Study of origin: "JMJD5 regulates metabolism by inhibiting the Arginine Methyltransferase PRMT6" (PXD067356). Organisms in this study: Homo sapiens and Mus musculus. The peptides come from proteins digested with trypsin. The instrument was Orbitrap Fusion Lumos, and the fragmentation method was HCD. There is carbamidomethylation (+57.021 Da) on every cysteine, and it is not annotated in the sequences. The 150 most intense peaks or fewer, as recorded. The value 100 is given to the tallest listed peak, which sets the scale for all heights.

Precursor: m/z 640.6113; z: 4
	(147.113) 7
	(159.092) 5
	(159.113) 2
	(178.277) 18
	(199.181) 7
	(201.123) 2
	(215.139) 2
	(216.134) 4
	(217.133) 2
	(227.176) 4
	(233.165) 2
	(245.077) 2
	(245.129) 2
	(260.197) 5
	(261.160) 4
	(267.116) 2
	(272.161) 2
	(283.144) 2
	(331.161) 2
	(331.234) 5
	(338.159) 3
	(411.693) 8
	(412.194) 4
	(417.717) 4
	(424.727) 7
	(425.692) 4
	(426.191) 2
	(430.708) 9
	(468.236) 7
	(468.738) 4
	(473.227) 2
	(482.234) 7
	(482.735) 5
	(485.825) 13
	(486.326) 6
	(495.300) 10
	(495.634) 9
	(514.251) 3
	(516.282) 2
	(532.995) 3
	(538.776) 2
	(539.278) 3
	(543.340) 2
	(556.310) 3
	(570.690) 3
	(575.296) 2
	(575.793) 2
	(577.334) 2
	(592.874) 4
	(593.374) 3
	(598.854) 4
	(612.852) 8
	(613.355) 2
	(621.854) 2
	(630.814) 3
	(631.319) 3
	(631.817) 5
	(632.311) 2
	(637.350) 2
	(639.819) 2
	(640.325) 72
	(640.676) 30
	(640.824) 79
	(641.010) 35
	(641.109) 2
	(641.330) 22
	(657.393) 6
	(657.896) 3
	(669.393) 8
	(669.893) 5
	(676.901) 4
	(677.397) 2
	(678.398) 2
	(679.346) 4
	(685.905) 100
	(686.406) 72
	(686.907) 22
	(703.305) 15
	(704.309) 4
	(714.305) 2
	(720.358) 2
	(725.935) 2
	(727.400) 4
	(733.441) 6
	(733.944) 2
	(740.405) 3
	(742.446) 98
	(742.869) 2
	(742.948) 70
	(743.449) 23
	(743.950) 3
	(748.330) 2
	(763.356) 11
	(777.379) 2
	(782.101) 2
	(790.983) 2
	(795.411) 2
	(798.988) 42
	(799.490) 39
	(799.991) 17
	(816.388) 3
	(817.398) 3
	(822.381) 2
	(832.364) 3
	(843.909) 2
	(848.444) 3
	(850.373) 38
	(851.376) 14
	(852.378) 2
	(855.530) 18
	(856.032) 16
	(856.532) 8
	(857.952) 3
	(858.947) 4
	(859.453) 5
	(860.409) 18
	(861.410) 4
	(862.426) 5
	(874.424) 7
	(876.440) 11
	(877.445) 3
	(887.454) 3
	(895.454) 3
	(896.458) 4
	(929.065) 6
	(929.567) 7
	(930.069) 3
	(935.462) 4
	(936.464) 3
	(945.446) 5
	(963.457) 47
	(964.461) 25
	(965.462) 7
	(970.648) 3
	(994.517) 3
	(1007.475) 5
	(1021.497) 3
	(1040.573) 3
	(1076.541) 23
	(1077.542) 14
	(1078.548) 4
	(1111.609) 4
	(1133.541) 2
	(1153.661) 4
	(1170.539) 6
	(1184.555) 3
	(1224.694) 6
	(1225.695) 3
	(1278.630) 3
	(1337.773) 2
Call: SKDEGWFLILGEVDKRELIALK [99%]
Calculated mass: 2558.4108 Da | Mass error: +2.1 ppm | Intensity explained: 63% | Bond coverage: 15 of 21 | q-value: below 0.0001 | Protein match: Activating signal cointegrator 1 complex subunit 3 (ASCC3, Q8N3C0) | Organism: Homo sapiens
Identified fragments: 147.11 (y1), 260.20 (y2), 331.23 (y3), 970.65 (y8), 485.83 (y8++), 543.34 (y9++), 592.87 (y10++), 657.39 (y11++), 685.91 (y12++), 742.45 (y13++), 495.30 (y13+++), 798.99 (y14++), 533.00 (y14+++), 855.53 (y15++), 570.69 (y15+++), 929.07 (y16++), 782.10 (y20+++), 216.13 (b2), 331.16 (b3), 703.31 (b6), 850.37 (b7), 425.69 (b7++), 963.46 (b8), 482.23 (b8++), 1076.54 (b9), 538.78 (b9++), 859.45 (b15++), 676.90 (y12-H2O++), 733.44 (y13-H2O++), 832.36 (b7-H2O), 945.45 (b8-H2O), 473.23 (b8-H2O++), 679.35 (b12-H2O++), 822.38 (a7), 935.46 (a8), 199.18 (int(LI-CO)), 227.18 (int(LI)), 233.17 (int(FL-CO)), 245.08 (int(DE)), 261.16 (int(FL)), 159.09 (imm W), 426.19 (b7++ isotope), 482.74 (b8++ isotope), 486.33 (y8++ isotope), 495.63 (y13+++ isotope), 539.28 (b9++ isotope), 593.37 (y10++ isotope), 657.90 (y11++ isotope), 677.40 (y12-H2O++ isotope), 686.41 (y12++ isotope), 686.91 (y12++ 2nd isotope), 704.31 (b6 isotope), 733.94 (y13-H2O++ isotope), 742.95 (y13++ isotope), 743.45 (y13++ 2nd isotope), 743.95 (y13++ 3rd isotope), 799.49 (y14++ isotope), 799.99 (y14++ 2nd isotope), 851.38 (b7 isotope), 852.38 (b7 2nd isotope), 856.03 (y15++ isotope), 856.53 (y15++ 2nd isotope), 929.57 (y16++ isotope), 930.07 (y16++ 2nd isotope), 936.46 (a8 isotope), 964.46 (b8 isotope), 965.46 (b8 2nd isotope), 1077.54 (b9 isotope), 1078.55 (b9 2nd isotope)